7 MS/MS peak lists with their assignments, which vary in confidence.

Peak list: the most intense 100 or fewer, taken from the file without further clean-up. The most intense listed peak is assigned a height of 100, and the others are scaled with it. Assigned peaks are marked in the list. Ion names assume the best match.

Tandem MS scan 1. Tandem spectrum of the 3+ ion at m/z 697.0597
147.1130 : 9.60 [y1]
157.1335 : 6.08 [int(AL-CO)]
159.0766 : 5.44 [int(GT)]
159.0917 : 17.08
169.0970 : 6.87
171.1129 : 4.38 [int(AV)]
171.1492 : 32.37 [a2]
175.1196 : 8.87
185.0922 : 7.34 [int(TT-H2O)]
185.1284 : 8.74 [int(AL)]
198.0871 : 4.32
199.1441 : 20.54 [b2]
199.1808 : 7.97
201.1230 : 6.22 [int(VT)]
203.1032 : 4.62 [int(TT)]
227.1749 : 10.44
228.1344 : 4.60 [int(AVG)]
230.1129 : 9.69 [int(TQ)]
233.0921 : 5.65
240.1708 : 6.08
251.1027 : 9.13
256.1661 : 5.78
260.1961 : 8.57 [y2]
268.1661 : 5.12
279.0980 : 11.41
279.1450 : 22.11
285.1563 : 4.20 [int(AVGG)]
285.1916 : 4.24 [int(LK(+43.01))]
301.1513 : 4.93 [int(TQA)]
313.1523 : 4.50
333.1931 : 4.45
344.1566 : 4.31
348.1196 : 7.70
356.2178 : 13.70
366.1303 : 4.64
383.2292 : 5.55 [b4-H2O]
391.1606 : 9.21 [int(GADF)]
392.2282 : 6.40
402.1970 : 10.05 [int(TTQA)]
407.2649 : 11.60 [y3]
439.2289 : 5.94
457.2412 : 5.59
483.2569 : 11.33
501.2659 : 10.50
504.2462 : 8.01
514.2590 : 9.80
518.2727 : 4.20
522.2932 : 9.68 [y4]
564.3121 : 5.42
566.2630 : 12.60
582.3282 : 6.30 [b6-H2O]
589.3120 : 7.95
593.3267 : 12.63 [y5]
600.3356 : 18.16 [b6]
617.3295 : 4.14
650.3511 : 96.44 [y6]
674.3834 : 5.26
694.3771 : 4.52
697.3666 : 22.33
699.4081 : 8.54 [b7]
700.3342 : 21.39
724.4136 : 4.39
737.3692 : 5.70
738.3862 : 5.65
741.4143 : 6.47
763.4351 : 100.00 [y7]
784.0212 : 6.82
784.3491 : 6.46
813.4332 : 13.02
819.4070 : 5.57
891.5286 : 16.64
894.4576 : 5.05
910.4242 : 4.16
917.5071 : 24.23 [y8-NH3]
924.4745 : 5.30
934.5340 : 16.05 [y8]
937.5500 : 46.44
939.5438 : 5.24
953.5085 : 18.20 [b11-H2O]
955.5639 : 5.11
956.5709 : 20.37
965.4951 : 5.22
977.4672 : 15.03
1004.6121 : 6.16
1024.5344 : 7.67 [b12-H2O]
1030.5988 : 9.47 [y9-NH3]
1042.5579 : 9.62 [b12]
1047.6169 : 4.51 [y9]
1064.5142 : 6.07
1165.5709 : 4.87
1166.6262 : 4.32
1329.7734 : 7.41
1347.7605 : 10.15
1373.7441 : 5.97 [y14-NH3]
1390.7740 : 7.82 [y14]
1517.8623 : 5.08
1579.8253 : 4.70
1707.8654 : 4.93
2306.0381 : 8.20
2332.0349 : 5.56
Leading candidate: VVTTQAVGGTGALK(+43.01)LGADFLK (highly likely)
Elemental formula: C93H157N25O29
Monoisotopic mass: 2088.1579 Da
Intensity explained: 49%
Bonds covered: 12 of 20
Organism: Pseudomonas aeruginosa
Neutral mass: 2088.157 Da
Residues the ladder does not order: T3-A6, G8-A12

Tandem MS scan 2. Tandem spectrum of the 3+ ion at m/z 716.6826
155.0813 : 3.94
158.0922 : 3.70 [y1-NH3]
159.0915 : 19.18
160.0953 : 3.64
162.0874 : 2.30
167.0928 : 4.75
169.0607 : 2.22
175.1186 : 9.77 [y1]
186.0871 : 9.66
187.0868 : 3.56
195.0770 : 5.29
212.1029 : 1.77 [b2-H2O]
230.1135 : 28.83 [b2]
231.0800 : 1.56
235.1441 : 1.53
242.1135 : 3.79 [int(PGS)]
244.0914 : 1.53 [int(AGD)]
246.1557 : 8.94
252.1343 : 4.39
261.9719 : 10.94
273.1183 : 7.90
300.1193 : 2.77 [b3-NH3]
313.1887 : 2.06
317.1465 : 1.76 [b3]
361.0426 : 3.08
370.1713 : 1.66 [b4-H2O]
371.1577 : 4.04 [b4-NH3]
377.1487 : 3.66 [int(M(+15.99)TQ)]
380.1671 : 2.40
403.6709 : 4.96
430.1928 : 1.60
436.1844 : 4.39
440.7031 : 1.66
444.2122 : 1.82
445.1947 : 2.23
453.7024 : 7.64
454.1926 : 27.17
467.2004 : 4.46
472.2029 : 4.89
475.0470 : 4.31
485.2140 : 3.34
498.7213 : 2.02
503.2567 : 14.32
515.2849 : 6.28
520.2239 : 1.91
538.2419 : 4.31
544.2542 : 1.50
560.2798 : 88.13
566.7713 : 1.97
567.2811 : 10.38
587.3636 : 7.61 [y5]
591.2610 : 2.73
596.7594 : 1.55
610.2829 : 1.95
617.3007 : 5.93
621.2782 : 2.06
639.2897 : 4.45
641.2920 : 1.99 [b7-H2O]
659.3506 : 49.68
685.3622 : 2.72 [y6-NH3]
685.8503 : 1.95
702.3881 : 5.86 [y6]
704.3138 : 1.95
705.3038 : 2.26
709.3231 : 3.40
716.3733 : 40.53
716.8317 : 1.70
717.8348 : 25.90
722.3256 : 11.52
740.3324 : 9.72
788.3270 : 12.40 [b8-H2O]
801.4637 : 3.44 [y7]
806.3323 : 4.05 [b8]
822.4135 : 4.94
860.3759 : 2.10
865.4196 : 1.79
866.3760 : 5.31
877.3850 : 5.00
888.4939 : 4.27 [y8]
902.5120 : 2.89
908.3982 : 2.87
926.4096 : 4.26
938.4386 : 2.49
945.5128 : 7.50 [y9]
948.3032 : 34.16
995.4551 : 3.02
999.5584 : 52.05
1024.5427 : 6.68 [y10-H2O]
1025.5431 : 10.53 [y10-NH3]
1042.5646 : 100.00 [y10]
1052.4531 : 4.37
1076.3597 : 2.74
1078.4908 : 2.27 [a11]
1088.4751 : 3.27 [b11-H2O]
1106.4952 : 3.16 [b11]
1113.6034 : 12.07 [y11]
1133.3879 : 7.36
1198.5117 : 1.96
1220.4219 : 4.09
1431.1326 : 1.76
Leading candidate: TQSAGDVM(+15.99)TQAPGSVDGK(+43.01)ALR (highly likely)
Elemental formula: C86H146N28O34S
Monoisotopic mass: 2147.0277 Da
Intensity explained: 29%
Bonds covered: 11 of 20
Organism: Pseudomonas aeruginosa
Neutral mass: 2147.026 Da
Residues the ladder does not order: T1-Q2, A4-M8, T9-Q10, G17-L20

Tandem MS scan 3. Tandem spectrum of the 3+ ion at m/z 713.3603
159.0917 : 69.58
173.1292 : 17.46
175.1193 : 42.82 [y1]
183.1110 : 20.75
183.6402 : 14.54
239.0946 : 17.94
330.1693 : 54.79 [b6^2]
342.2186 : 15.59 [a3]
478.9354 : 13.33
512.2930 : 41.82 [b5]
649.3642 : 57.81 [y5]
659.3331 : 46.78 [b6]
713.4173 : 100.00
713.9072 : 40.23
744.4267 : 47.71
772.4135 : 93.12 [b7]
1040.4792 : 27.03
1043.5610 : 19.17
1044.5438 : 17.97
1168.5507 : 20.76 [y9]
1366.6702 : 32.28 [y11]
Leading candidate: (+57.02)-RGVAAM(+15.99)LPTQDEFPYTIR (less likely)
Neutral mass: 2137.059 Da

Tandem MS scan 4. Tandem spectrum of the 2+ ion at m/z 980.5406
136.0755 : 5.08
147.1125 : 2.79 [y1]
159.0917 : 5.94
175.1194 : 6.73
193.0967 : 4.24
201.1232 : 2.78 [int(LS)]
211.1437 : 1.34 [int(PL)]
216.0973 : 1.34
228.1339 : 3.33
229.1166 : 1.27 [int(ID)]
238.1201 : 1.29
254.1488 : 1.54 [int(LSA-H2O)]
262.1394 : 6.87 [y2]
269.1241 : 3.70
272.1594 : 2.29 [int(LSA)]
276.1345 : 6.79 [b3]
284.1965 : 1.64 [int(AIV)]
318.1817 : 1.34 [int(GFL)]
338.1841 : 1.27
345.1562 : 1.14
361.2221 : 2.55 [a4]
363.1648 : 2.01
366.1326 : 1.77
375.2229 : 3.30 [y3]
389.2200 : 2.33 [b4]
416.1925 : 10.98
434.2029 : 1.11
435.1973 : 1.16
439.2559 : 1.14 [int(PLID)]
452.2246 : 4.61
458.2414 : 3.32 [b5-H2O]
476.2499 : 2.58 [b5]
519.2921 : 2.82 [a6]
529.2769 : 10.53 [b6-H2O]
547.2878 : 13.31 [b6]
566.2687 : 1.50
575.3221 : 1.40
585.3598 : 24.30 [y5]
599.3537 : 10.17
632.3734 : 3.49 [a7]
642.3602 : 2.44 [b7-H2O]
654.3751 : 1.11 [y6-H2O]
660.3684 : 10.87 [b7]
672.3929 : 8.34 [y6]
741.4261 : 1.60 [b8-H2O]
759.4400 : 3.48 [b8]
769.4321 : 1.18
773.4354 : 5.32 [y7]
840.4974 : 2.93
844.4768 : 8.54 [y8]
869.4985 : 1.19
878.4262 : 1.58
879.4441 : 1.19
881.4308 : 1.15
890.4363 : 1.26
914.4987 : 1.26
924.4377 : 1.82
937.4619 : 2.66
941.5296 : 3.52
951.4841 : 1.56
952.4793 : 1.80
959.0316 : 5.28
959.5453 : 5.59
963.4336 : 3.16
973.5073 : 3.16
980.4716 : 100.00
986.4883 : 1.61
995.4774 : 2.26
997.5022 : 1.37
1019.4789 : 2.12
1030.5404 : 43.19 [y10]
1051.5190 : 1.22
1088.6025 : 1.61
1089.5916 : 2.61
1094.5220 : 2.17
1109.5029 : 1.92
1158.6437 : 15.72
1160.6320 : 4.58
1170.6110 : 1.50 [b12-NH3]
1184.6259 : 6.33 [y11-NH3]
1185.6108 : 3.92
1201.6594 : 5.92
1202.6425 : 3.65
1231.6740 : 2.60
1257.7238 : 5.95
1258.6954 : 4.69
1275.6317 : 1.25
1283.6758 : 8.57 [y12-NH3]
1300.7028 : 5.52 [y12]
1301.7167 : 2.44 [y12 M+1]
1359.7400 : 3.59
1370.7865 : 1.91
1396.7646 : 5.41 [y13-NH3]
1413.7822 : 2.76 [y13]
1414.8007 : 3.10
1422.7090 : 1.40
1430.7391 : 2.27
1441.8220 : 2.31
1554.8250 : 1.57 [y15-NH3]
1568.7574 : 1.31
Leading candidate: AGFLSAIVK(+43.01)GEATSPLIDK (highly likely)
Elemental formula: C88H146N22O28
Monoisotopic mass: 1959.0677 Da
Intensity explained: 43%
Bonds covered: 14 of 18
Organism: Pseudomonas aeruginosa
Neutral mass: 1959.067 Da
Residues the ladder does not order: A1-F3, G10-E11, P15-L16

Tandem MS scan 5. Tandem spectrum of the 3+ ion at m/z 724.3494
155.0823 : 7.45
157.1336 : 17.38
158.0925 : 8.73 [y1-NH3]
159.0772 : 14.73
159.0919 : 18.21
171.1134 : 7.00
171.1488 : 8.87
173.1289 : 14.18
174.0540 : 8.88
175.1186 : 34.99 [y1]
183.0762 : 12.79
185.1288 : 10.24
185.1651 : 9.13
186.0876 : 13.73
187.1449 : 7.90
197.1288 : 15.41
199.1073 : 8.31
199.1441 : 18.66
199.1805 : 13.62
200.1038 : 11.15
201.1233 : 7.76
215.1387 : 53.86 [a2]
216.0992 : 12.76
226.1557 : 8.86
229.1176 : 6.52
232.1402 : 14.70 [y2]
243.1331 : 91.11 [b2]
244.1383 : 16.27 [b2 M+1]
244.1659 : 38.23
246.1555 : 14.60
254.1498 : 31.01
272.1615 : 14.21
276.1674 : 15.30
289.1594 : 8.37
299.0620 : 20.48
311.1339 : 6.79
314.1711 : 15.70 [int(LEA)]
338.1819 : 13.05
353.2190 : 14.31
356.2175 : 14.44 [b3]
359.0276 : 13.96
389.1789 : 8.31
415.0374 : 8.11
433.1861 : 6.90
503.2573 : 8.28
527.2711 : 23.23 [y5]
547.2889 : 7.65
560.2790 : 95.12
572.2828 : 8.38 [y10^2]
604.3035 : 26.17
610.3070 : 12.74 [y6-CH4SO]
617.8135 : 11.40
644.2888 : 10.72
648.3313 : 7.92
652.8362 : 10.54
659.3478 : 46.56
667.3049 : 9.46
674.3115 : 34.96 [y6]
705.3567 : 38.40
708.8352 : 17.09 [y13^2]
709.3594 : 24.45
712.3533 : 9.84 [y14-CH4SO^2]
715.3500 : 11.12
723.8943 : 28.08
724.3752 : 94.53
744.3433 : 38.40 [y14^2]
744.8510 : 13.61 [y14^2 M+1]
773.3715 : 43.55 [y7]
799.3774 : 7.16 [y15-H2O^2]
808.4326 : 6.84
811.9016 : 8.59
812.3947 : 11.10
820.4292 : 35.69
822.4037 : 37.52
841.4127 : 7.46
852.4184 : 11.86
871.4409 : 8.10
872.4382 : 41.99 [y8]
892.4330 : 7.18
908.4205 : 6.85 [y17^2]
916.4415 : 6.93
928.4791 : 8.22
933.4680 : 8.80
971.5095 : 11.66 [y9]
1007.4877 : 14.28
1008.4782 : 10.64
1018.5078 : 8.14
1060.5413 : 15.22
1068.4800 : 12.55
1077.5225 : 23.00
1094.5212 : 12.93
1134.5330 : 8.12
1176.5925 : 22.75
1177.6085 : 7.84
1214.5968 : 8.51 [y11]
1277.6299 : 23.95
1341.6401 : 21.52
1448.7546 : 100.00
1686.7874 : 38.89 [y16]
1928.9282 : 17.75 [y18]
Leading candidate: IELEAQASDAD(+57.02)VVVM(+15.99)GTHGR (highly likely)
Elemental formula: C89H147N27O34S
Monoisotopic mass: 2170.0324 Da
Intensity explained: 30%
Bonds covered: 14 of 19
Organism: Pseudomonas aeruginosa
Neutral mass: 2170.026 Da
Residues the ladder does not order: I1-E2, A5-Q6, S8-D9, G16-H18

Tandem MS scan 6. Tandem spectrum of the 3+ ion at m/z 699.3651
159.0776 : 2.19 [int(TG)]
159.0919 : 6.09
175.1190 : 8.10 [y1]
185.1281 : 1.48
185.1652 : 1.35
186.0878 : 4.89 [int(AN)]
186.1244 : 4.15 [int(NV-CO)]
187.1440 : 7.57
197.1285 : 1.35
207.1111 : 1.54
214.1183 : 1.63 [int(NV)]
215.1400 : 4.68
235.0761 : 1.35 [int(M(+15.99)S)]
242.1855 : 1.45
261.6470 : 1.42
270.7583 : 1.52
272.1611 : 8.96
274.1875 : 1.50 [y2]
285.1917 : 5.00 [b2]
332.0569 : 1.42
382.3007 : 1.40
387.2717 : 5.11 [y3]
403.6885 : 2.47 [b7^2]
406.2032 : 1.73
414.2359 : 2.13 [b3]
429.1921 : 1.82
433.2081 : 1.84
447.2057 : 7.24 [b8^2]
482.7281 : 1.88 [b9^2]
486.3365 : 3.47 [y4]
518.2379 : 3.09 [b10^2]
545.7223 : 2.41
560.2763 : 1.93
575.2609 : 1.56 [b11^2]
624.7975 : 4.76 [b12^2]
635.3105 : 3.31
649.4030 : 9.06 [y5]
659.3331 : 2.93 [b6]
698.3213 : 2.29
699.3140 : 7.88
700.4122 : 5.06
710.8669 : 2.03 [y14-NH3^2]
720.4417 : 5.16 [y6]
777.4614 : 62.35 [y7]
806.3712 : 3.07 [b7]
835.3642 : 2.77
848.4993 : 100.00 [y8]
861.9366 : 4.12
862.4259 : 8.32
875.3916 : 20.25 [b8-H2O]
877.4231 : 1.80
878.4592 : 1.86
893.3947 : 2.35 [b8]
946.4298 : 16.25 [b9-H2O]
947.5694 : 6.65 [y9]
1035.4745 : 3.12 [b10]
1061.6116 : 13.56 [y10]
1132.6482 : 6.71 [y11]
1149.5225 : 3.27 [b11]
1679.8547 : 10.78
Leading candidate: (+43.01)-LKESTGM(+15.99)SAANVAGAYVIVR (about even) / LK(+43.01)ESTGM(+15.99)SAANVAGAYVIVR (less likely)
These differ only in where the modification sits.
Organism: Pseudomonas aeruginosa
Neutral mass: 2095.073 Da

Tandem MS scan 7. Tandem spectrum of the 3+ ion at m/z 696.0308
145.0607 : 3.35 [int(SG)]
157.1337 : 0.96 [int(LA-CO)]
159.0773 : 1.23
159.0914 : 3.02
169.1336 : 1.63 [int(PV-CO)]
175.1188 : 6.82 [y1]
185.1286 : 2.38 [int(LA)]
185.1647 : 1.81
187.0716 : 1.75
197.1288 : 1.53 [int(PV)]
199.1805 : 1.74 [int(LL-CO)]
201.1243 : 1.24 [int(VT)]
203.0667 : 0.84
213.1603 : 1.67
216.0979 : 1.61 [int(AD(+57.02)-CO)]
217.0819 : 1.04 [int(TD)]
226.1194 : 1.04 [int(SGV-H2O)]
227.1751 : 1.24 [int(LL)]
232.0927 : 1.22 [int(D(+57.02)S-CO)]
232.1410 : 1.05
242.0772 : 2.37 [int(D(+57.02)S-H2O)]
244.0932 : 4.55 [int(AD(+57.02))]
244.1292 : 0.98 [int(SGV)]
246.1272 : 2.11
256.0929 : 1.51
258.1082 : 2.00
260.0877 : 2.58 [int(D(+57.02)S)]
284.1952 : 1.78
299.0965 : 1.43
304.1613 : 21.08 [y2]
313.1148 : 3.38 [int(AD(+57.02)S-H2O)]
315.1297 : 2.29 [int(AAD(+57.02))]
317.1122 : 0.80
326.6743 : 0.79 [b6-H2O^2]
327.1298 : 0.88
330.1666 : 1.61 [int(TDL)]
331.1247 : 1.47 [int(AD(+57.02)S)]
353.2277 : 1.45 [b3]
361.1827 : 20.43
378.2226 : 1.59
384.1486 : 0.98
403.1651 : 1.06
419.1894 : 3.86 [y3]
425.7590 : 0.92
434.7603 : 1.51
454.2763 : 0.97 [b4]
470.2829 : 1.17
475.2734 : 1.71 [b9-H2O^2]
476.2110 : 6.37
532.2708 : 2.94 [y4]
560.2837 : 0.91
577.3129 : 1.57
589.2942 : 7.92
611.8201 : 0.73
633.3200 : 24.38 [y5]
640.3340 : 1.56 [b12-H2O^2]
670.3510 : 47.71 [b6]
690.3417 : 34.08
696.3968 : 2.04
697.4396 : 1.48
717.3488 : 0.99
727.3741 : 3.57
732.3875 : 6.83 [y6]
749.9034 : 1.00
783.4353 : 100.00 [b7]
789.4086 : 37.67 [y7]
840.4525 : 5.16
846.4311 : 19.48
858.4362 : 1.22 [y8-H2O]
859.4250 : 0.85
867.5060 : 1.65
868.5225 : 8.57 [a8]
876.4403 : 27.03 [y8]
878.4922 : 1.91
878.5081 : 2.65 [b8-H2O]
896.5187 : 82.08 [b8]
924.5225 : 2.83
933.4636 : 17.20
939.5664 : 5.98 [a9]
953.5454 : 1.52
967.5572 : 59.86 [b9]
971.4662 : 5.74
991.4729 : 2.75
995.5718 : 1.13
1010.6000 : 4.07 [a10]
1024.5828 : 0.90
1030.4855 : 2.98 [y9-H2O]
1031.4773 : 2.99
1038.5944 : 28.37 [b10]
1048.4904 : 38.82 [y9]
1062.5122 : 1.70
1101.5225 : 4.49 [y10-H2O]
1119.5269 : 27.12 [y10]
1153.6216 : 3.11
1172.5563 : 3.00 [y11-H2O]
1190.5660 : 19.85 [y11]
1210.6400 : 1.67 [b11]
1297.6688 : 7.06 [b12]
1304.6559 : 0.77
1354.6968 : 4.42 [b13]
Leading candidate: RPVTTDLLAAD(+57.02)SGVTLDER (about even) / RPVTTDLLAADSGVTLDE(+57.02)R (less likely) / RPVTTDLLAADSGVTLD(+57.02)ER (less likely)
These differ only in where the modification sits.
Neutral mass: 2085.071 Da

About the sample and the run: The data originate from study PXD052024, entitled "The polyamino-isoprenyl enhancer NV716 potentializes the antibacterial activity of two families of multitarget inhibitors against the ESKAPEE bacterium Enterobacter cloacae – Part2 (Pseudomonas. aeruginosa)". Sample origin: Pseudomonas aeruginosa BWHPSA046. The protein sample was treated with trypsin for digestion. Instrument for these spectra: Q Exactive Plus. The peak lists were processed by MaxQuant, which moves fragments of known charge to their 1+ m/z.